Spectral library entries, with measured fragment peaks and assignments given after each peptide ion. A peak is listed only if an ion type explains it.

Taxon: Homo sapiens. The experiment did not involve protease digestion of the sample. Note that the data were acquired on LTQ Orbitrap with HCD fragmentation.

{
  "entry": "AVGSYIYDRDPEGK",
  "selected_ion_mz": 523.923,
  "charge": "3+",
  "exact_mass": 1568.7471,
  "mz": [129.102,136.075,143.117,147.112,171.112,186.123,204.133,290.112,308.123,430.227,546.769,628.298,700.326,816.380,979.443,1092.527],
  "int": [41,42,100,8,29,7,30,23,16,55,7,9,66,11,39,12],
  "assignment": ["y1-H2O","imm(Y)","a2","y1","b2","y2-H2O","y2","internal GSY-H2O","internal GSY","y4","y9 2+","y10 2+","y12 2+","y7","y8","y9"]
}
Confidence in the match: confident

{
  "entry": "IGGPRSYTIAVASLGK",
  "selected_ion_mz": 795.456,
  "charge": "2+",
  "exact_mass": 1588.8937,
  "mz": [129.102,136.075,147.112,155.081,171.112,173.127,183.112,186.123,187.107,201.123,204.133,317.217,404.248,475.285,508.778,558.312,832.431,945.511,1016.553,1087.621,1115.622,1186.659,1255.674,1273.692,1358.777,1386.783],
  "int": [100,55,22,27,10,15,12,15,12,17,62,22,34,25,24,15,14,18,49,12,31,34,16,25,27,30],
  "assignment": ["y1-H2O","imm(Y)","y1","internal GP","b2","internal SL-CO","internal SL-H2O","y2-H2O","y2-NH3","internal SL","y2","y3","y4","y5","b10 2+","b11 2+","b8","b9","b10","a11","b11","b12","b13-H2O","b13","a14","b14"]
}
Confidence in the match: confident